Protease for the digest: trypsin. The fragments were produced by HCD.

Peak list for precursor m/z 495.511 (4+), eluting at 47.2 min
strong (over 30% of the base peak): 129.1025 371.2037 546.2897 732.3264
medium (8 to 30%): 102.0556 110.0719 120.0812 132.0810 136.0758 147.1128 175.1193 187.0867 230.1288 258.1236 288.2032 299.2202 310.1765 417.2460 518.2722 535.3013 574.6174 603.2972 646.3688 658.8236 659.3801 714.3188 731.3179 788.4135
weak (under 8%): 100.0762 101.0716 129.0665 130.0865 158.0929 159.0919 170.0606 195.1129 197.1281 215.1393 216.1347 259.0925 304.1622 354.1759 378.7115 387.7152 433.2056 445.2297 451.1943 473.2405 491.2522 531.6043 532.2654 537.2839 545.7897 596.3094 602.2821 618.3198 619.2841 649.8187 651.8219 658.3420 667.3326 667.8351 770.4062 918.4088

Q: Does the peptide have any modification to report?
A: None to report.

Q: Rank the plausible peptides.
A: RVDFKQDSSKELEELR
Probability correct: 0.99
Other contenders: none close

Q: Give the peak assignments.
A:
101.0716: imm Q
102.0556: imm E
120.0812: imm F
158.0929: y1-NH3+
175.1193: y1+
216.1347: int(SK)
259.0925: int(EE)
288.2032: y2+
354.1759: b3-NH3+
371.2037: b3+
378.7115: b6-H2O++
387.7152: b6++
417.2460: y3+
445.2297: b7++
491.2522: prec-NH3++++
518.2722: b4+
532.2654: b9++
537.2839: y9-NH3++
545.7897: y9++
546.2897: y4+
596.3094: b10++
603.2972: y10++
646.3688: b5+
651.8219: b11-H2O++
658.8236: y11-NH3++
659.3801: y5+
667.3326: y11++
667.8351: y11++ isotope
770.4062: y6-H2O+
788.4135: y6+

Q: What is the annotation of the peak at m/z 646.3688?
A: m/z 646.3688 corresponds to b5+, i.e. the first 5 residues (RVDFK), charge 1+.

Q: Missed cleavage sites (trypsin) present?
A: Cleavage was missed after R1, K5 and K10, for a total of 3.